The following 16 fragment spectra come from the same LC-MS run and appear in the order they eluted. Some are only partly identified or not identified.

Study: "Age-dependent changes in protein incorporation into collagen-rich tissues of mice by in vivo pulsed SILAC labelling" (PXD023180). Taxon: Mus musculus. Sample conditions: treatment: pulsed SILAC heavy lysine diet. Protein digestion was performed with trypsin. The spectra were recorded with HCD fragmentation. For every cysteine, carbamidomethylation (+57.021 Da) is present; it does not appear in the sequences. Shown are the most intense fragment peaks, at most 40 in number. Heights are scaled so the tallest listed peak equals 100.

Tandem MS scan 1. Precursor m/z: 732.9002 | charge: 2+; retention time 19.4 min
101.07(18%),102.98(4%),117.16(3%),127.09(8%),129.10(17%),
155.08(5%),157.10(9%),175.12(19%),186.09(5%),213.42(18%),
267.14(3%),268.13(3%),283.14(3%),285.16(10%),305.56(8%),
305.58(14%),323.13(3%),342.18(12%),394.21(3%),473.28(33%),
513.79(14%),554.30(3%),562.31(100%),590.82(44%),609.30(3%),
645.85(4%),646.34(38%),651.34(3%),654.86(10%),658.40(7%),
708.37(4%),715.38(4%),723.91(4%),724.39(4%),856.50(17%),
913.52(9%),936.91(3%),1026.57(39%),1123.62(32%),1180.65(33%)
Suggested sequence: GVQGPP(+15.99)GPTGKP(+15.99)GKR
Posterior probability: 75%
Peak annotations:
562.31 y11^2+
590.82 y12^2+
1026.57 y10
646.34 y13-17^2+
1180.65 y12
473.28 y4
1123.62 y11
175.12 y1
101.07 Q immonium
856.50 y8
129.10 a2
513.79 y10^2+
342.18 b4
654.86 y13^2+
285.16 b3
913.52 y9
157.10 b2
127.09 internal GP-28
658.40 y6
155.08 internal GP
186.09 internal QG
724.39 precursor-17^2+
645.85 b14^2+
554.30 internal P(+15.99)GPTGK
283.14 internal QGP
267.14 b3-18
268.13 b3-17
609.30 b7

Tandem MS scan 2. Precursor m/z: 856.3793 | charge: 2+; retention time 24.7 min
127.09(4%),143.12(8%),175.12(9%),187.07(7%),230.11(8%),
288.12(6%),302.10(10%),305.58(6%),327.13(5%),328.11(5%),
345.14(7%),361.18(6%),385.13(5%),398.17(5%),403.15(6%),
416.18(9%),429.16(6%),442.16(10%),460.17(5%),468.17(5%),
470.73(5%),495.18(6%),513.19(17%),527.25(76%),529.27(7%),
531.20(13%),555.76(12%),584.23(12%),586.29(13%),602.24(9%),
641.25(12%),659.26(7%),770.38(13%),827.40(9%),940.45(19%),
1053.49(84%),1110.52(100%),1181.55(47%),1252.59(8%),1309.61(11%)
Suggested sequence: DGETGAAGP(+15.99)P(+15.99)GPSGPAGER
Posterior probability: 90%
PTMs: oxidation on P9 and oxidation on P10; Formula: C68H106N22O30; Theoretical neutral mass: 1710.7445 Da; Source protein: Collagen alpha-1(II) chain (Col2a1, P28481); Stretches of unproven order: D1-E3, P12-S13, P15-A16, G17-E18
Peak annotations:
1110.52 y12
1053.49 y11
527.25 y11^2+
1181.55 y13
940.45 y10
513.19 b6-18
770.38 y8
531.20 b6
586.29 y6
584.23 b7-18
641.25 b8-18
555.76 y12^2+
1309.61 y15
302.10 b3
442.16 b5-18
175.12 y1
602.24 b7
827.40 y9
230.11 internal TGA
1252.59 y14
345.14 internal GETG
529.27 y5
187.07 internal GE
659.26 b8
403.15 b4
361.18 y3
288.12 internal GET
470.73 y10^2+
385.13 b4-18
460.17 b5

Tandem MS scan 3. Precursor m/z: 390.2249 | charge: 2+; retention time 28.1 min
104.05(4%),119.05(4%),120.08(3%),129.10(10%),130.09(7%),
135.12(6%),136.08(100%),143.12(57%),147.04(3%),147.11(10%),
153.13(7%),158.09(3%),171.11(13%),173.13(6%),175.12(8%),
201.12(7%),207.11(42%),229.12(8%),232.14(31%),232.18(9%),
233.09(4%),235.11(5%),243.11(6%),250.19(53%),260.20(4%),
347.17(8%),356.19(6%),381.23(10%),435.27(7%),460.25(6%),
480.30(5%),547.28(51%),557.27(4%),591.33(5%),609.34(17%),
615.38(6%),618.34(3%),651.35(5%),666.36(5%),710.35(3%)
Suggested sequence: AVEVMPK(+6.02)
Posterior probability: 99%
PTMs: a heavy SILAC label on K7; Formula: C28[13C]6H60N8O10S; Theoretical neutral mass: 778.4354 Da; Stretches of unproven order: A1-V2
Peak annotations:
143.12 a2
250.19 y2
232.14 y4-17^2+
609.34 y5
171.11 b2
381.23 y3
232.18 y2-18
153.13 y1
135.12 y1-18
591.33 y5-18
480.30 y4
104.05 M immonium

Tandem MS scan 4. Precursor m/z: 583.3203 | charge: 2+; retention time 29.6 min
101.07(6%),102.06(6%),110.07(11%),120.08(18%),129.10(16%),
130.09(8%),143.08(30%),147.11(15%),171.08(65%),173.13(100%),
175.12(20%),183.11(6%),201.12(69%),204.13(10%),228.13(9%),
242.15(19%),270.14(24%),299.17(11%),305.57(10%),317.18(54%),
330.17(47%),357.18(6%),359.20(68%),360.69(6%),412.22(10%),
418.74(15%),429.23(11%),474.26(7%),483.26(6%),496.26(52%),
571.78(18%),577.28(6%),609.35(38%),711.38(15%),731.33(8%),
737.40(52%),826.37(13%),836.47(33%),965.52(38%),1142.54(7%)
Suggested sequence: SLEVQIHPSR
Posterior probability: 99%
PTMs: none; Formula: C50H84N16O16; Theoretical neutral mass: 1164.6251 Da; Source protein: Basement membrane-specific heparan sulfate proteoglycan core protein (Hspg2, Q05793); Stretches of unproven order: S1-L2, P8-S9
Peak annotations:
173.13 a2
201.12 b2
359.20 y3
737.40 y6
496.26 y4
330.17 b3
609.35 y5
965.52 y8
836.47 y7
175.12 y1
242.15 internal QI
418.74 y7^2+
110.07 H immonium
429.23 b4
228.13 internal VQ
474.26 y8-18^2+
102.06 E immonium
357.18 internal EVQ
183.11 b2-18
483.26 y8^2+
101.07 Q immonium
360.69 y6-17^2+

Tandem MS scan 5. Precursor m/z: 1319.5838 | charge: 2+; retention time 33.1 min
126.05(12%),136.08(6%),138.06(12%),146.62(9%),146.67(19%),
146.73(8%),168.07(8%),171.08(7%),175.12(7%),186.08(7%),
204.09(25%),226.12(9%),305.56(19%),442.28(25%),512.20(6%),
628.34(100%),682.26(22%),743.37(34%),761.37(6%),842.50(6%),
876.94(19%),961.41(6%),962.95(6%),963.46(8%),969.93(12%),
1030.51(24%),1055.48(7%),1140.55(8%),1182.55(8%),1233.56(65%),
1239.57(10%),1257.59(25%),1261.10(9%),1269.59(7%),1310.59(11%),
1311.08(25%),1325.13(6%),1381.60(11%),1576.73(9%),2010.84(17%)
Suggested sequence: GDTGAQGLP(+15.99)GPP(+15.99)GEDGERGDDGEIGPR
Posterior probability: 35%
Peak annotations:
628.34 y6
1233.56 y25^2+
743.37 y7
1257.59 y12
442.28 y4
1311.08 precursor-17^2+
2010.84 b21
969.93 y19^2+
1310.59 precursor-18^2+
1381.60 b15
1239.57 y12-18
1182.55 y11-18
171.08 internal P(+15.99)G
175.12 y1
512.20 internal PP(+15.99)GED
961.41 y19-17^2+

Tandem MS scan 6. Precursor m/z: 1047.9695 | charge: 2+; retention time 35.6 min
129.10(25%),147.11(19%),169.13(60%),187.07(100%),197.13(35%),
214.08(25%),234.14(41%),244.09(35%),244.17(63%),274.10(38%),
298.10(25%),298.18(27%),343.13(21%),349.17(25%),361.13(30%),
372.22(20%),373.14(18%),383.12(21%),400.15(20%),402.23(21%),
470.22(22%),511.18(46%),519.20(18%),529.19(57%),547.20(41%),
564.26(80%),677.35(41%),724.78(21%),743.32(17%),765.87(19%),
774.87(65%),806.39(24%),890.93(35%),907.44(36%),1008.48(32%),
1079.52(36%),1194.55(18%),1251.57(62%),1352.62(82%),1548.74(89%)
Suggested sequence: SSGEGEPVTGDATTELSQDSK
Posterior probability: 99%
PTMs: none; Formula: C83H135N23O40; Theoretical neutral mass: 2093.9237 Da; Source protein: Collagen alpha-1(XII) chain (Col12a1, Q60847); Stretches of unproven order: S1-E4, G5-E6, P7-V8, S17-Q18
Peak annotations:
187.07 internal GE
1548.74 y15
1352.62 y13
564.26 y5
774.87 y15^2+
1251.57 y12
169.13 internal PV-28
529.19 b6-18
547.20 b6
677.35 y6
234.14 y2
274.10 internal SGE
1079.52 y10
907.44 y8
244.09 internal QD
197.13 internal PV
1008.48 y9
361.13 b4
298.18 internal PVT
129.10 y1-18
214.08 b3-18
349.17 y3
806.39 y7
470.22 internal PVTGD
343.13 b4-18
400.15 b5-18
147.11 y1
765.87 y15-18^2+
519.20 a6
373.14 internal GEGE
1194.55 y11
743.32 b8

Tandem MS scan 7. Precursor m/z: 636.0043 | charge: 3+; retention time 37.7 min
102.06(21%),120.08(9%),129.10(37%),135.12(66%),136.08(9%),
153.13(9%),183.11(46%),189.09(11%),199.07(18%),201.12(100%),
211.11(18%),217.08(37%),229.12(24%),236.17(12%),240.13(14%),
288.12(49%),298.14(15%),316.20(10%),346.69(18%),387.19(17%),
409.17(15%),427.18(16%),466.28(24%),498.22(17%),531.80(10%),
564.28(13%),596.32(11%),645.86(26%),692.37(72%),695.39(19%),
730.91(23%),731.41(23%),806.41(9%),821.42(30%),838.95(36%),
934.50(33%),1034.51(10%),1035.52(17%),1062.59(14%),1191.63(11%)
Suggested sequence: EVSEAVVEKLEPEYRK isolated at M+1
Posterior probability: 99%
PTMs: none; Formula: C84H137N21O29; Theoretical neutral mass: 1903.9891 Da; Source protein: Basement membrane-specific heparan sulfate proteoglycan core protein (Hspg2, Q05793); Stretches of unproven order: E1-V2, S3-E4, P12-E13, Y14-K16
Peak annotations:
201.12 a2
692.37 y5
288.12 internal SEA
129.10 y1-18
217.08 internal SE
838.95 y14^2+
934.50 y7
821.42 y6
645.86 y10^2+
229.12 b2
466.28 y3
731.41 y12^2+ 13C
730.91 y12^2+
102.06 a1
695.39 y11^2+
199.07 internal SE-18
346.69 y5^2+
211.11 b2-18
498.22 b5-18
387.19 internal VSEA
427.18 b4-18
298.14 b3-18
1062.59 y8
189.09 internal SE-28
1191.63 y9
596.32 y9^2+
531.80 y8^2+
136.08 Y immonium

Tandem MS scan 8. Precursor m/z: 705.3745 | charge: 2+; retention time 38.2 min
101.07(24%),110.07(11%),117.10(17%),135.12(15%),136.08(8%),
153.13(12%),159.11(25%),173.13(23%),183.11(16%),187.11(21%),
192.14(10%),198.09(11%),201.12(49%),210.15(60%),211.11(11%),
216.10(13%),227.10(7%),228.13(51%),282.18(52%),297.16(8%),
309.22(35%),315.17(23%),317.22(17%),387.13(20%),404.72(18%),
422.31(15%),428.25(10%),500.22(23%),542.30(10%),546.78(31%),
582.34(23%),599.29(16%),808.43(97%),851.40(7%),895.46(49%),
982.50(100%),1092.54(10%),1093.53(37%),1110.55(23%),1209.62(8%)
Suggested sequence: LSVQSSPECIVGK(+6.02)
Posterior probability: 99%
PTMs: a heavy SILAC label on K13; Formula: C53[13C]6H102N16O21S; Theoretical neutral mass: 1408.7327 Da; Source protein: Coagulation factor XIII A chain (F13a1, Q8BH61); Stretches of unproven order: L1-S2, P7-E8
Peak annotations:
982.50 y9
808.43 y7
210.15 y2
282.18 b3-18
228.13 internal VQ
895.46 y8
201.12 b2
1093.53 y10-17
309.22 y3
546.78 y10-18^2+
159.11 internal SV-28
101.07 Q immonium
315.17 internal SVQ
1110.55 y10
582.34 y5
173.13 a2
500.22 internal PECI
187.11 internal SV
387.13 internal PEC
404.72 y7^2+
599.29 internal PECIV
183.11 b2-18
135.12 y1-18
422.31 y4
216.10 internal QS
153.13 y1
198.09 internal QS-18
1092.54 y10-18
428.25 b4
192.14 y2-18
1209.62 y11
297.16 internal SVQ-18
227.10 internal PE

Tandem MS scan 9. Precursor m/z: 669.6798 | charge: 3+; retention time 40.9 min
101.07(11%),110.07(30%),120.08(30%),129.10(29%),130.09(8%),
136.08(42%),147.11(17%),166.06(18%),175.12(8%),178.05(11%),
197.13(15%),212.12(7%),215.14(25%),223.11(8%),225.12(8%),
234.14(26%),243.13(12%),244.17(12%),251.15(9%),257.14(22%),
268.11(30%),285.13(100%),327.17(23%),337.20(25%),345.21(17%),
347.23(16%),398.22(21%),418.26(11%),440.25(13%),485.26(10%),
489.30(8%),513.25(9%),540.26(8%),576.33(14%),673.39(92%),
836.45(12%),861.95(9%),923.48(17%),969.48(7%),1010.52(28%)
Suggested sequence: FHLDKN(+0.98)QLSSYPSAALSK
Posterior probability: 55%
Close rivals: FHLDKNQ(+0.98)LSSYPSAALSK (40%)
The fragments leave the site open.
Source protein: Chondroadherin (Chad, O55226)
Peak annotations (first sequence):
285.13 b2
673.39 y7
136.08 Y immonium
120.08 F immonium
110.07 H immonium
129.10 y1-18
1010.52 y10
234.14 y2
337.20 y7^2+
327.17 internal PSAA
257.14 a2
398.22 b3
923.48 y9
147.11 y1
347.23 y3
576.33 y6
440.25 internal PSAAL
836.45 y8
418.26 y4
101.07 Q immonium
513.25 b4
251.15 internal HL
861.95 y16^2+
489.30 y5
130.09 y1-17

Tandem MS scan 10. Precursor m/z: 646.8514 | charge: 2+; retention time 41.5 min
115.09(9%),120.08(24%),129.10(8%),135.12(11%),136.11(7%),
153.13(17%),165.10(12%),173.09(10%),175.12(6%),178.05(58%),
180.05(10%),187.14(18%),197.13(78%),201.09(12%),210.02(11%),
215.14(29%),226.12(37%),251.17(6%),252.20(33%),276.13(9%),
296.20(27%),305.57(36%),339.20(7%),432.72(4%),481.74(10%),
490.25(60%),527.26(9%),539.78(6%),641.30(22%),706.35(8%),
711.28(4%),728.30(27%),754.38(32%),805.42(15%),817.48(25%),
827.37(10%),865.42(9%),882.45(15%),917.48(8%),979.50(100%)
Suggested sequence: LTVPQINCDVK(+6.02)
Posterior probability: 99%
PTMs: a heavy SILAC label on K11; Formula: C49[13C]6H95N15O18S; Theoretical neutral mass: 1291.6902 Da; Source protein: Vitrin (Vit, Q8VHI5); Stretches of unproven order: L1-T2, C8-D9
Peak annotations:
979.50 y8
197.13 b2-18
490.25 y8^2+
226.12 internal PQ
252.20 y2
754.38 y6
215.14 b2
728.30 internal PQINCD
296.20 b3-18
641.30 y5
187.14 a2
153.13 y1
882.45 y7
135.12 y1-18
481.74 y8-17^2+
527.26 y4
865.42 y7-17
339.20 internal PQI
136.11 y1-17
539.78 y9^2+
432.72 y7-18^2+

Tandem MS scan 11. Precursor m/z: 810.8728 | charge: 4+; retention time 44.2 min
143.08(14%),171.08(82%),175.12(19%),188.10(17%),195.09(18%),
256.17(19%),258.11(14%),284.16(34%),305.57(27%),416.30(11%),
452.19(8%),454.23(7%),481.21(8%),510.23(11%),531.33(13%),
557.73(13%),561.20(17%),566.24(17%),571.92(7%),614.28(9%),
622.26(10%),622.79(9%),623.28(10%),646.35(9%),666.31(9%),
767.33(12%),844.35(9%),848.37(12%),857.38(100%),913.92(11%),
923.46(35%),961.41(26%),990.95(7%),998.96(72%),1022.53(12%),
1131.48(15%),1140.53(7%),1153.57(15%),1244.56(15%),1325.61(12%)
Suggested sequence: GHP(+15.99)GSP(+15.99)GPAGNP(+15.99)GLP(+15.99)GLP(+15.99)GSMGDMVNYDDIKR
Posterior probability: 65%
Close rivals: GHP(+15.99)GSP(+15.99)GPAGNP(+15.99)GLP(+15.99)GLPGSM(+15.99)GDMVNYDDIKR (5%)
The fragments leave the site open.
Peak annotations (first sequence):
857.38 y15^2+
171.08 internal P(+15.99)G
998.96 y18^2+
923.46 y7
284.16 internal P(+15.99)GL
961.41 b11
175.12 y1
195.09 b2
566.24 b13^2+
561.20 internal P(+15.99)GSMGD
1131.48 b13
1244.56 b14
1153.57 y9
143.08 internal P(+15.99)G-28
258.11 internal P(+15.99)GS
557.73 b13-17^2+
531.33 y4
1022.53 y8
848.37 y15-18^2+
1325.61 y11
416.30 y3
913.92 y16^2+
510.23 internal P(+15.99)GPAGN
622.26 b7
623.28 b14^2+ 13C
622.79 b14^2+
614.28 b14-17^2+
646.35 y5
666.31 y18^3+
452.19 b5
481.21 b11^2+
454.23 internal P(+15.99)GLP(+15.99)G
571.92 y15^3+
1140.53 y21^2+

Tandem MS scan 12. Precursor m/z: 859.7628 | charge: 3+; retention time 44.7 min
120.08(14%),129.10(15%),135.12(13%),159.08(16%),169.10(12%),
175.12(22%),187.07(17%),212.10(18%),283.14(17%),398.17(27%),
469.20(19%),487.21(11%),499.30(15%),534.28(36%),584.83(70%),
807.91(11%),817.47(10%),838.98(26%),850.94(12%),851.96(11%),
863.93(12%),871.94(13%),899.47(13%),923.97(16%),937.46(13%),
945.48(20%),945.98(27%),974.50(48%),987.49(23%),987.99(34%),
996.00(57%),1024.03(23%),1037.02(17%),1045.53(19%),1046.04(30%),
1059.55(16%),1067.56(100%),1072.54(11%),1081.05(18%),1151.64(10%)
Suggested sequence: ADAGTAVTFQ(+0.98)CREPPARPSLFQR isolated at M+1
Posterior probability: 70%
Close rivals: ADAGTAVTFQCREPPARPSLFQ(+0.98)R isolated at M+1 (20%)
Source protein: Cartilage intermediate layer protein 2 (Cilp2, D3Z7H8)
Peak annotations (first sequence):
584.83 y10^2+
996.00 y16^2+
987.99 y16-17^2+ 13C
1046.04 y17^2+ 13C
945.98 y15^2+ 13C
398.17 b5-18
987.49 y16-17^2+
175.12 y1
945.48 y15^2+
469.20 b6-18
1045.53 y17^2+
1081.05 y18^2+
1037.02 y17-17^2+
187.07 b2
159.08 a2
120.08 F immonium
871.94 y14^2+
169.10 internal PA
1072.54 y18-17^2+
487.21 b6
1151.64 y10-17

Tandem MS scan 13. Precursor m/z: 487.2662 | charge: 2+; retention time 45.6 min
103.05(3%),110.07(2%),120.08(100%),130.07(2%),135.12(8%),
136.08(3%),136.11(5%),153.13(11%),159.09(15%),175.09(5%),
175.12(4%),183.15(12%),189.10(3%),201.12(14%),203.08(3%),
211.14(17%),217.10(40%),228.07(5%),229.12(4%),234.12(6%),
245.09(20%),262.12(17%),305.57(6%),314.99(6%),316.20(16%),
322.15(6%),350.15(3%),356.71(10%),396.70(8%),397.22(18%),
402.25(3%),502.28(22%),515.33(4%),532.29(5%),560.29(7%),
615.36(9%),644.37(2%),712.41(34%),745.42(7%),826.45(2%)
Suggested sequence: FNPLWYK(+6.02)
Posterior probability: 99%
PTMs: a heavy SILAC label on K7; Formula: C44[13C]6H66N10O10; Theoretical neutral mass: 972.5165 Da; Source protein: Ectonucleotide pyrophosphatase/phosphodiesterase family member 1 (Enpp1, P06802); Stretches of unproven order: none
Peak annotations:
120.08 F immonium
712.41 y5
502.28 y3
245.09 b2-17
397.22 internal PLW
211.14 internal PL
262.12 b2
316.20 y2
159.09 W immonium
183.15 internal PL-28
153.13 y1
356.71 y5^2+
615.36 y4
135.12 y1-18
560.29 internal PLWY
322.15 internal WY-28
234.12 a2
136.11 y1-17
350.15 internal WY
136.08 Y immonium
826.45 y6

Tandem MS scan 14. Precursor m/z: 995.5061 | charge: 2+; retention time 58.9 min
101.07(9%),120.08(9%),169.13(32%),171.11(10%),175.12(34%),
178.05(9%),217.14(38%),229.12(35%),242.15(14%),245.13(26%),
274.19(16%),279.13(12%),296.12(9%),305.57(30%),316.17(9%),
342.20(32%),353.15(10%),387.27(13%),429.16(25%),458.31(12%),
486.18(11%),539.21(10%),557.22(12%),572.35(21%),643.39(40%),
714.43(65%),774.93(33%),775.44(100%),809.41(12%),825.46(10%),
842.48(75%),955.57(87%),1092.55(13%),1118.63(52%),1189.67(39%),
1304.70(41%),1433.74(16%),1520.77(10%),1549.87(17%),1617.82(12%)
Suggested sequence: LMAGPSEDAYLQAANALVR
Posterior probability: 99%
PTMs: none; Formula: C86H140N24O28S; Theoretical neutral mass: 1988.9990 Da; Source protein: Collagen alpha-3(VI) chain (Col6a3, E9PWQ3); Stretches of unproven order: L1-M2
Peak annotations:
955.57 y9
842.48 y8
714.43 y7
1118.63 y10
1304.70 y12
643.39 y6
1189.67 y11
217.14 a2
175.12 y1
245.13 b2
429.16 internal PSED
572.35 y5
1433.74 y13
274.19 y2
242.15 internal LQ
387.27 y3
809.41 y15^2+
1617.82 y15
458.31 y4
825.46 y8-17
1520.77 y14
316.17 b3
101.07 Q immonium

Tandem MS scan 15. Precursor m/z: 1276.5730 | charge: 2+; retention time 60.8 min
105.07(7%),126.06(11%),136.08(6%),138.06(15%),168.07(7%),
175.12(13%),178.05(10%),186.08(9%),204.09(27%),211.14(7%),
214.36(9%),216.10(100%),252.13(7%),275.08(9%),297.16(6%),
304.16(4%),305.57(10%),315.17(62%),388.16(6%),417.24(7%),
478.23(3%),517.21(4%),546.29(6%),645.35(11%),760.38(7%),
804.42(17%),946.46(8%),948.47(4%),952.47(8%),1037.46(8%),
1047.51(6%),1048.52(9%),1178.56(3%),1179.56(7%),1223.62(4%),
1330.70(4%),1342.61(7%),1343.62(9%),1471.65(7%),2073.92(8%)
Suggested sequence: SQVYPTASNMEYMTWDVELER isolated at M+3
Posterior probability: 98%
PTMs: none; Formula: C111H165N27O38S2; Theoretical neutral mass: 2548.1250 Da; Source protein: Cysteine-rich secretory protein LCCL domain-containing 1 (Crispld1, Q8CGD2); Stretches of unproven order: S1-Q2, P5-Y12
Peak annotations:
216.10 b2
315.17 b3
175.12 y1
645.35 y5
1048.52 y8 13C
946.46 y7
1179.56 y9 13C
417.24 y3
760.38 y6
1047.51 y8
136.08 Y immonium
297.16 b3-18
546.29 y4
304.16 y2
478.23 b4
1178.56 y9

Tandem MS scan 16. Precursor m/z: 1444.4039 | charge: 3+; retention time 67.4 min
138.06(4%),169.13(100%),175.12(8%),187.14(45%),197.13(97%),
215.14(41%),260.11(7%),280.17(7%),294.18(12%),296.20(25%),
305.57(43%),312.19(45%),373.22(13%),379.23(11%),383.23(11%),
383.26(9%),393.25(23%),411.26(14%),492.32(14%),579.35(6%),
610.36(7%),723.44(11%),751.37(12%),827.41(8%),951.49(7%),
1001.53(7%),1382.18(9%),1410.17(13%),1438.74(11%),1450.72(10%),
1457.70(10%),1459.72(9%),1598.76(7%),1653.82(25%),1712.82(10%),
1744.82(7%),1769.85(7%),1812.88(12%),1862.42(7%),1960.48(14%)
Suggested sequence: TLPVPVVSLN(+0.98)IYDVGPTTMHVQWQPVGGATGYTVSYQPTR isolated at M+1
Posterior probability: 90%
PTMs: deamidation on N10; Formula: C197H301N49O59S; Theoretical neutral mass: 4329.1780 Da; Source protein: Collagen alpha-1(XII) chain (Col12a1, Q60847); Stretches of unproven order: T1-L2, P5-V6, S8-L9, N10-I11, Y12-D13, G15-Q24, P25-V26, G27-Y32, T33-V34, S35-Q37, P38-T39
Peak annotations:
197.13 b2-18
312.19 b3
187.14 a2
215.14 b2
296.20 internal VPV
1653.82 y16
393.25 b4-18
411.26 b4
1960.48 y36^2+
492.32 internal PVPVV
373.22 y3
1410.17 y26^2+
294.18 b3-18
1812.88 y33^2+
751.37 y6
383.23 internal PVVS
1712.82 y31^2+
1457.70 y14
1450.72 y27-18^2+
383.26 a4
1459.72 y27^2+
175.12 y1
827.41 y16^2+
1862.42 y34^2+
1598.76 y29^2+
951.49 y8
579.35 internal PVPVVS